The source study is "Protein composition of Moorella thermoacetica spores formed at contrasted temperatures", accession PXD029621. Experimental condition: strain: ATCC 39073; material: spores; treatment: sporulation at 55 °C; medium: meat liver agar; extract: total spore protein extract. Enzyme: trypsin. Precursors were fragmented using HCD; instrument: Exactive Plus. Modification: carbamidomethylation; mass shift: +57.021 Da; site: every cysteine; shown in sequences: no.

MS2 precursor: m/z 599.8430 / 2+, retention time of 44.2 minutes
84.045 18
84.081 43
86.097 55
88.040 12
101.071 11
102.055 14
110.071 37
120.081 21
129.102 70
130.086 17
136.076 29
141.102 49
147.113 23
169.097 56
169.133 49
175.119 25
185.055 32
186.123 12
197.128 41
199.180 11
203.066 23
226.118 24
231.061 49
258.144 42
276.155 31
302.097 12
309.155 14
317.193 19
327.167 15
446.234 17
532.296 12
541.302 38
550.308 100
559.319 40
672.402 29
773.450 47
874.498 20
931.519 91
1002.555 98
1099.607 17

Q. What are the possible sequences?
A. VPAGTTILEAAR
Conf.: secure
Next best: -

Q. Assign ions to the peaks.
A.
| m/z | ion |
|---|---|
| 175.12 | y1 |
| 317.19 | y3 |
| 446.23 | y4 |
| 559.32 | y5 |
| 672.40 | y6 |
| 773.45 | y7 |
| 874.50 | y8 |
| 931.52 | y9 |
| 1002.56 | y10 |
| 1099.61 | y11 |
| 550.31 | y11(2+) |
| 197.13 | b2 |
| 169.13 | a2 |
| 141.10 | internal PA-CO |
| 169.10 | internal PA |
| 226.12 | internal PAG |
| 327.17 | internal PAGT |
| 84.05 | immonium E-H2O |
| 86.10 | immonium L/I |
| 102.06 | immonium E |

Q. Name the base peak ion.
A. Ion: y11(2+). m/z: 550.308. Corresponds to the last 11 residues (PAGTTILEAAR), charge 2+.

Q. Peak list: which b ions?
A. b2.

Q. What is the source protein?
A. Ferredoxin (Moth_1888, Q2RHA1), residues 15 to 26; it is shared, with other genes numbering 1.

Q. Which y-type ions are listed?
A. y1, y3, y4, y5, y6, y7, y8, y9, y10 and y11.